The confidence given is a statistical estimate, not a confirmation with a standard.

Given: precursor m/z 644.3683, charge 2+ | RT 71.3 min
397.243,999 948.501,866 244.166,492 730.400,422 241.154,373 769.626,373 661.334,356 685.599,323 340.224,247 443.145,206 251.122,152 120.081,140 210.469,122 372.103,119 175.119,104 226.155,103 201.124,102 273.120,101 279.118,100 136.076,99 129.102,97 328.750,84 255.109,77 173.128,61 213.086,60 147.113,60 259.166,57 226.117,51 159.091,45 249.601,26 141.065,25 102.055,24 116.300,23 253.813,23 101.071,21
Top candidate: (fo)-IVVGLYGNTVPK
Match confidence: 0.90
PTMs: formylation on the N-terminus
Formula: C60H98N14O17
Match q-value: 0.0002
From protein: Peptidyl-prolyl cis-trans isomerase (CHLRE_06g284900v5, A8J282)
Location: 69-80
Species: Chlamydomonas reinhardtii
Stretches of unproven order: I1-V2, L5-G7, N8-V10
Peak annotations: 397.243 (b4) | 948.501 (y9) | 244.166 (y2) | 730.400 (b7) | 241.154 (b2) | 340.224 (b3) | 226.155 (y2-H2O) | 201.124 (TV internal) | 273.120 (GNT internal) | 136.076 (imm(Y)) | 129.102 (y1-H2O) | 255.109 (GNT-H2O internal) | 173.128 (TV-CO internal) | 147.113 (y1)

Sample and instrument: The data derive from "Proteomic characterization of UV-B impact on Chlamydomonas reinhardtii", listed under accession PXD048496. Organism of origin: Chlamydomonas reinhardtii. The sample: material: cells, membrane-enriched pellet; treatment: UV-B; time: 16 h; medium: High Salt Medium. Digestion: trypsin. The peptides were measured on Q Exactive HF.